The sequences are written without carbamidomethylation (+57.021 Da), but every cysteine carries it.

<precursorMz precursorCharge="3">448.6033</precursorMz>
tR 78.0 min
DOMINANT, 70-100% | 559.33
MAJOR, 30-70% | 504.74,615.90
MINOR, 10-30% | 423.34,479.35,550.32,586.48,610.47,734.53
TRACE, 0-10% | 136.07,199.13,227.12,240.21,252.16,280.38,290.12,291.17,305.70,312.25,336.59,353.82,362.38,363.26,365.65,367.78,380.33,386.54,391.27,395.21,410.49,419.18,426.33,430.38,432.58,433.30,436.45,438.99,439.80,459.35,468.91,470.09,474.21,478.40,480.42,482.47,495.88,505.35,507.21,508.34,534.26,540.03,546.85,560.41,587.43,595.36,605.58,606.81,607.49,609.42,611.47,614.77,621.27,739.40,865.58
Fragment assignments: 252.16 is y2, 380.33 is y3, 479.35 is y4, 610.47 is y5, 305.70 is y5^2, 739.40 is y6, 559.33 is y9^2, 615.90 is y10^2, 227.12 is b2, 605.58 is b5, 734.53 is b6, 865.58 is b7, 433.30 is b7^2, 595.36 is b10^2, 550.32 is y9-H2O^2, 606.81 is y10-H2O^2, 586.48 is b10-H2O^2, 199.13 is a2, 480.42 is y4 iso1, 611.47 is y5 iso1
What it could be: {"LLK[Label:13C(6)15N(2)]LEEMVQPK[Label:13C(6)15N(2)]": 0.90, "LIK[Label:13C(6)15N(2)]LEEMVQPK[Label:13C(6)15N(2)]": 0.10}
The sequence fits with Ile and with Leu.
Modified residues: a heavy SILAC label on K3 and a heavy SILAC label on K11
Formula: C48[13C]12H106N10[15N]4O17S
Matched intensity: 65%
Source protein: Ribosome-binding ATPase YchF (ychF, A0A0H3K6X1)
Protein's organism: Staphylococcus aureus
Order not fixed by the main ion series: K3-E5

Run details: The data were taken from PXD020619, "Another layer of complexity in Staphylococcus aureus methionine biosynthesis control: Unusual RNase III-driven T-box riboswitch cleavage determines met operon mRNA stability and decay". The specimen is from Staphylococcus aureus subsp. aureus str. Newman. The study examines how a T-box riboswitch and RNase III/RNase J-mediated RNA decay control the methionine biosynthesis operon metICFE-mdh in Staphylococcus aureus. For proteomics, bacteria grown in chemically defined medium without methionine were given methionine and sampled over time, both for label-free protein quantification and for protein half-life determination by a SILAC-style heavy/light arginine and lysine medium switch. The enzyme used for digestion was trypsin. Note that fragmentation was by CID. Fragment masses are of low resolution, good to about 0.5 m/z.